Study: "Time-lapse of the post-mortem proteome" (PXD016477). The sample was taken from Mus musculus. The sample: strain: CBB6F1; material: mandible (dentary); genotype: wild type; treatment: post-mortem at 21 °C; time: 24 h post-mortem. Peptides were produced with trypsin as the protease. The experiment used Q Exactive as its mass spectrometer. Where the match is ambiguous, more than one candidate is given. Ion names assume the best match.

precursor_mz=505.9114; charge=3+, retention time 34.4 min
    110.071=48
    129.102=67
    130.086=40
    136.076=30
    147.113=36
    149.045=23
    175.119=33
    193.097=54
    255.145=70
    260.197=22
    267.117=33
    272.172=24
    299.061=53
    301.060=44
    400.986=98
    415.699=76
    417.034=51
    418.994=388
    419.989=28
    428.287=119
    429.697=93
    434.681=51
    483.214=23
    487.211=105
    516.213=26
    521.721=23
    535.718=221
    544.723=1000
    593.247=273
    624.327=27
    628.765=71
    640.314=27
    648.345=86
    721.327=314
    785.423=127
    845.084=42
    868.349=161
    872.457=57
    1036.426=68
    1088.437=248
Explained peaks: b(9)^2 544.723, b(6) 721.327, b(10)^2 593.247, b(9) 1088.437, b(9)-18^2 535.718, y(4) 428.287, b(8)^2 487.211, b(7)^2 429.697, b(11)^2 628.765, y(1)-18 129.102, a(2) 193.097, H immonium 110.071, y(1)-17 130.086, y(1) 147.113, Y immonium 136.076, y(2) 260.197
First choice: GYQRTDHDDPALK, 99%
Theoretical neutral mass: 1514.7114 Da | Mass error: +0.7 ppm | Matched intensity: 63% | Source protein: Cartilage intermediate layer protein 2 (Cilp2, D3Z7H8) | Residues: 849-861 | Organism: Mus musculus | Observed mass: 1514.712 Da | Order taken from the database: G1-D6